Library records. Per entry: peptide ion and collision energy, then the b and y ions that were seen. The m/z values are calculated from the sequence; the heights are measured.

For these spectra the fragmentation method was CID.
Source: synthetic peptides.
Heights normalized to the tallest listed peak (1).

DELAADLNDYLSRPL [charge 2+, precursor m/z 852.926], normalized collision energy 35
358.161 : 0.06 [b3]
385.256 : 0.11 [y3]
429.198 : 0.06 [b4]
472.288 : 0.27 [y4]
500.235 : 0.05 [b5]
585.372 : 0.15 [y5]
615.262 : 0.04 [b6]
674.349 : 0.01 [y12²⁺]
728.346 : 0.11 [b7]
730.891 : 0.11 [y13²⁺]
738.852 : 0.30 [b13²⁺]
748.435 : 0.08 [y6]
787.378 : 0.03 [b14²⁺]
842.389 : 0.02 [b8]
863.462 : 0.08 [y7]
957.416 : 0.04 [b9]
977.505 : 0.23 [y8]
1090.589 : 0.10 [y9]
1120.479 : 0.11 [b10]
1205.616 : 0.17 [y10]
1233.563 : 0.23 [b11]
1276.653 : 0.15 [y11]
1320.595 : 0.13 [b12]
1347.690 : 0.07 [y12]
1460.774 : 0.01 [y13]
1476.697 : 1.00 [b13]

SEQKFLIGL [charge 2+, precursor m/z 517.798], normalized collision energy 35
189.123 : 0.47 [y2]
217.082 : 0.22 [b2]
302.207 : 0.21 [y3]
345.140 : 0.08 [b3]
345.731 : 0.01 [y6²⁺]
409.760 : 0.28 [y7²⁺]
415.292 : 0.07 [y4]
423.740 : 0.08 [b7²⁺]
452.250 : 0.16 [b8²⁺]
473.235 : 0.07 [b4]
474.282 : 0.04 [y8²⁺]
562.360 : 0.13 [y5]
620.304 : 0.04 [b5]
690.455 : 0.21 [y6]
733.388 : 0.39 [b6]
818.513 : 0.54 [y7]
846.472 : 1.00 [b7]
903.493 : 0.13 [b8]

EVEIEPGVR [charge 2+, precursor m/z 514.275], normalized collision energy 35
175.119 : 0.07 [y1]
229.118 : 0.05 [b2]
274.187 : 0.01 [y2]
331.209 : 0.03 [y3]
335.698 : 0.01 [y6²⁺]
358.161 : 0.06 [b3]
400.219 : 0.08 [y7²⁺]
428.262 : 1.00 [y4]
449.753 : 0.02 [y8²⁺]
471.245 : 0.09 [b4]
557.304 : 0.72 [y5]
600.288 : 0.09 [b5]
670.388 : 0.20 [y6]
697.340 : 0.02 [b6]
799.431 : 0.17 [y7]
853.430 : 0.03 [b8]

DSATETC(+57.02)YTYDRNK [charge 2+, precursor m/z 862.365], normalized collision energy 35
417.257 : 0.18 [y3]
504.194 : 0.01 [b5]
532.284 : 0.09 [y4]
605.241 : 0.03 [b6]
610.772 : 0.12 [y9²⁺]
675.293 : 0.08 [y10²⁺]
695.347 : 0.15 [y5]
725.817 : 0.19 [y11²⁺]
761.336 : 0.21 [y12²⁺]
765.272 : 0.01 [b7]
789.312 : 0.03 [b13²⁺]
796.395 : 0.34 [y6]
804.852 : 1.00 [y13²⁺]
928.335 : 0.03 [b8]
959.458 : 0.16 [y7]
1029.383 : 0.02 [b9]
1119.489 : 0.26 [y8]
1192.446 : 0.01 [b10]
1220.536 : 0.26 [y9]
1307.473 : 0.05 [b11]
1349.579 : 0.09 [y10]
1450.627 : 0.05 [y11]
1463.574 : 0.04 [b12]
1577.617 : 0.05 [b13]

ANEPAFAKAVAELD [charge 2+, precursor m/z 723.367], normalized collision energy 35
247.129 : 0.14 [y2]
315.130 : 0.10 [b3]
376.171 : 0.05 [y3]
447.209 : 0.13 [y4]
483.220 : 0.03 [b5]
500.267 : 0.02 [b10²⁺]
535.785 : 0.02 [b11²⁺]
546.277 : 0.04 [y5]
566.306 : 0.13 [y11²⁺]
600.306 : 0.45 [b12²⁺]
617.314 : 0.05 [y6]
630.288 : 0.16 [b6]
656.848 : 1.00 [b13²⁺]
687.849 : 0.02 [y13²⁺]
701.325 : 0.15 [b7]
745.409 : 0.10 [y7]
816.446 : 0.15 [y8]
829.420 : 0.05 [b8]
900.457 : 0.07 [b9]
963.515 : 0.09 [y9]
999.526 : 0.50 [b10]
1034.552 : 0.03 [y10]
1070.563 : 0.25 [b11]
1131.604 : 0.42 [y11]
1199.605 : 0.34 [b12]
1260.647 : 0.02 [y12]

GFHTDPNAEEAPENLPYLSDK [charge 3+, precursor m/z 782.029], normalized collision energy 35
262.140 : 0.02 [y2]
349.172 : 0.09 [y3]
420.685 : 0.01 [b8²⁺]
462.256 : 0.04 [y4]
485.207 : 0.07 [b9²⁺]
549.728 : 0.21 [b10²⁺]
558.231 : 0.05 [b5]
585.247 : 0.58 [b11²⁺]
588.301 : 1.00 [y10²⁺]
623.819 : 0.20 [y11²⁺]
625.319 : 0.07 [y5]
633.773 : 0.04 [b12²⁺]
688.341 : 0.04 [y12²⁺]
698.294 : 0.08 [b13²⁺]
722.372 : 0.48 [y6]
752.862 : 0.05 [y13²⁺]
755.316 : 0.08 [b14²⁺]
769.326 : 0.03 [b7]
811.858 : 0.52 [b15²⁺]
835.456 : 0.07 [y7]
840.363 : 0.05 [b8]
860.384 : 0.02 [b16²⁺]
893.928 : 0.03 [y16²⁺]
941.916 : 0.07 [b17²⁺]
949.499 : 0.10 [y8]
951.442 : 0.03 [y17²⁺]
969.406 : 0.06 [b9]
998.458 : 0.27 [b18²⁺]
1001.966 : 0.01 [y18²⁺]
1041.974 : 0.11 [b19²⁺]
1078.542 : 0.04 [y9]
1098.449 : 0.10 [b10]
1099.487 : 0.07 [b20²⁺]
1169.486 : 0.41 [b11]
1175.594 : 0.58 [y10]
1246.631 : 0.05 [y11]
1375.674 : 0.01 [y12]

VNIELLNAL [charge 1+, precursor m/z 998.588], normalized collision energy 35
543.350 : 0.04 [y5]
569.329 : 0.06 [b5]
672.393 : 0.02 [y6]
682.413 : 0.19 [b6]
785.477 : 0.02 [y7]
796.456 : 0.20 [b7]
867.493 : 1.00 [b8]

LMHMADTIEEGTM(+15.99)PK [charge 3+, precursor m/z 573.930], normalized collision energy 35
244.166 : 0.26 [y2]
245.132 : 0.04 [b2]
246.628 : 0.01 [y4²⁺]
339.660 : 0.09 [y6²⁺]
382.191 : 0.03 [b3]
391.201 : 0.19 [y3]
400.675 : 0.10 [b7²⁺]
404.181 : 0.38 [y7²⁺]
457.217 : 0.61 [b8²⁺]
460.723 : 0.11 [y8²⁺]
492.249 : 0.39 [y4]
511.247 : 0.07 [y9²⁺]
513.231 : 0.35 [b4]
521.738 : 0.57 [b9²⁺]
549.270 : 1.00 [y5]
584.268 : 0.03 [b5]
586.260 : 0.58 [b10²⁺]
604.279 : 0.01 [y11²⁺]
614.770 : 0.22 [b11²⁺]
665.294 : 0.18 [b12²⁺]
669.799 : 0.02 [y12²⁺]
678.313 : 0.69 [y6]
699.295 : 0.11 [b6]
738.329 : 0.19 [y13²⁺]
738.812 : 0.54 [b13²⁺]
787.338 : 0.06 [b14²⁺]
800.343 : 0.29 [b7]
803.849 : 0.05 [y14²⁺]
807.355 : 0.83 [y7]
913.427 : 0.50 [b8]
920.439 : 0.02 [y8]
1042.470 : 0.14 [b9]

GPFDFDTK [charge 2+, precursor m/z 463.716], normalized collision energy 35
147.113 : 0.03 [y1]
155.081 : 0.16 [b2]
248.160 : 0.75 [y2]
302.150 : 0.22 [b3]
363.187 : 0.09 [y3]
386.679 : 0.27 [y6²⁺]
417.177 : 0.21 [b4]
435.206 : 0.30 [y7²⁺]
510.256 : 0.29 [y4]
564.245 : 0.06 [b5]
625.283 : 0.79 [y5]
679.272 : 0.87 [b6]
772.351 : 1.00 [y6]
780.320 : 0.04 [b7]

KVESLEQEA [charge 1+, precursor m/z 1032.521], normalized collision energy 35
347.156 : 0.02 [y3]
357.213 : 0.03 [b3]
444.245 : 0.02 [b4]
476.199 : 0.02 [y4]
557.329 : 0.16 [b5]
676.315 : 0.04 [y6]
686.372 : 0.41 [b6]
805.357 : 0.04 [y7]
814.430 : 0.39 [b7]
904.426 : 0.03 [y8]
943.473 : 1.00 [b8]

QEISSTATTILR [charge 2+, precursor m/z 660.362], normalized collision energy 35
258.108 : 0.09 [b2]
288.203 : 0.15 [y2]
371.193 : 0.15 [b3]
388.237 : 0.02 [y7²⁺]
401.287 : 0.17 [y3]
458.225 : 0.11 [b4]
475.269 : 0.02 [y9²⁺]
502.335 : 0.19 [y4]
531.811 : 0.08 [y10²⁺]
545.257 : 0.08 [b5]
596.333 : 0.21 [y11²⁺]
603.382 : 1.00 [y5]
646.304 : 0.15 [b6]
674.420 : 0.28 [y6]
717.341 : 0.04 [b7]
775.467 : 0.26 [y7]
818.389 : 0.06 [b8]
862.499 : 0.32 [y8]
919.437 : 0.04 [b9]
949.531 : 0.45 [y9]
1032.521 : 0.02 [b10]
1062.615 : 0.21 [y10]
1145.605 : 0.02 [b11]
1191.658 : 0.02 [y11]

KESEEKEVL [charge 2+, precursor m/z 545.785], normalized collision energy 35
231.170 : 0.07 [y2]
258.145 : 0.05 [b2]
345.177 : 0.02 [b3]
366.182 : 0.04 [b6²⁺]
430.703 : 0.09 [b7²⁺]
474.219 : 0.07 [b4]
480.238 : 1.00 [b8²⁺]
481.737 : 0.02 [y8²⁺]
488.308 : 0.05 [y4]
603.262 : 0.16 [b5]
617.350 : 0.07 [y5]
731.357 : 0.17 [b6]
746.393 : 0.02 [y6]
833.425 : 0.19 [y7]
860.400 : 0.13 [b7]
959.468 : 0.04 [b8]
962.468 : 0.18 [y8]

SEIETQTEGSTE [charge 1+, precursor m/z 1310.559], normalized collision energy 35
393.162 : 0.01 [y4]
459.209 : 0.06 [b4]
560.256 : 0.06 [b5]
623.252 : 0.20 [y6]
688.315 : 0.19 [b6]
751.310 : 0.16 [y7]
789.362 : 0.30 [b7]
852.358 : 0.38 [y8]
918.405 : 0.72 [b8]
975.427 : 0.59 [b9]
981.401 : 0.19 [y9]
1062.459 : 0.71 [b10]
1094.485 : 0.22 [y10]
1163.506 : 1.00 [b11]